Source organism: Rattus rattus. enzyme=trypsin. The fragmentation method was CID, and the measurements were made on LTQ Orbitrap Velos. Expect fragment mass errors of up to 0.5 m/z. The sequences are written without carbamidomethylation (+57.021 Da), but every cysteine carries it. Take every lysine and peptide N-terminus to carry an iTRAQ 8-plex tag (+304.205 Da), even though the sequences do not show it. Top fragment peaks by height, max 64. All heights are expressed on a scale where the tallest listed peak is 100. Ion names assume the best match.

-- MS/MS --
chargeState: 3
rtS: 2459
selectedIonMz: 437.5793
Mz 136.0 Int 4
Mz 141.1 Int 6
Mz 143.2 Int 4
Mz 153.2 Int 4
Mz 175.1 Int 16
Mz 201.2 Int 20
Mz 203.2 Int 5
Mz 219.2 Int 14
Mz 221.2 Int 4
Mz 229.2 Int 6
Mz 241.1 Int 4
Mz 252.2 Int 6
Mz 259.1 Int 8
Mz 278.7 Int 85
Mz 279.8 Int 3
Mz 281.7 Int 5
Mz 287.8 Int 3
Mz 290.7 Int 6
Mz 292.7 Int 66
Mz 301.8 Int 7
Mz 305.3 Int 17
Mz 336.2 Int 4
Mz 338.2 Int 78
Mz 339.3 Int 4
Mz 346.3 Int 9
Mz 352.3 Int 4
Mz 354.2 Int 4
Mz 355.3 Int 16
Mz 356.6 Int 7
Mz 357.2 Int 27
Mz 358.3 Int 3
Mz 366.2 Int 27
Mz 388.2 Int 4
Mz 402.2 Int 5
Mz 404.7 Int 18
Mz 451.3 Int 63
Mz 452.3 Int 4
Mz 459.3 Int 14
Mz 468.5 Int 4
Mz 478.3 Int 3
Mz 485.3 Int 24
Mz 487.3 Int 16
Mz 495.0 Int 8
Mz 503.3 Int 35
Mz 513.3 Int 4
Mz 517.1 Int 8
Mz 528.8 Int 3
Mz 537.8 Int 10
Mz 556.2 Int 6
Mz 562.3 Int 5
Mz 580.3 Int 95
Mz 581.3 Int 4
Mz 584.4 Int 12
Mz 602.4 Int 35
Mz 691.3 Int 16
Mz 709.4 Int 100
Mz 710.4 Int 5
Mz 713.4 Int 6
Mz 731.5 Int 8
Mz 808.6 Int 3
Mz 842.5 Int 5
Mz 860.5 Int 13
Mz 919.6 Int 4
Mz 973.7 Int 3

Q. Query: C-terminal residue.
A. Arginine, i.e. R.

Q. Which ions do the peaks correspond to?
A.
  175.1 y(1) +R
  338.2 y(2) +Y
  451.3 y(3) +L
  580.3 y(4) +E
  290.7 y(4)^2
  709.4 y(5) +E
  355.3 y(5)^2
  808.6 y(6) +V
  404.7 y(6)^2
  402.2 b(1) +P
  503.3 b(2) +T
  602.4 b(3) +V
  731.5 b(4) +E
  366.2 b(4)^2
  860.5 b(5) +E
  487.3 b(6)^2 +L
  562.3 y(4)-H2O
  691.3 y(5)-H2O
  346.3 y(5)-H2O^2
  485.3 b(2)-H2O
  584.4 b(3)-H2O
  713.4 b(4)-H2O
  357.2 b(4)-H2O^2
  478.3 b(6)-H2O^2
  136.0 Y immonium
  452.3 y(3) 13C
  581.3 y(4) 13C
  710.4 y(5) 13C

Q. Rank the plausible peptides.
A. PTVEELYR [0.99]

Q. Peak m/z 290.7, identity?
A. You are looking at y(4)^2 at m/z 290.7, which corresponds to the last 4 residues (ELYR), charge 2+.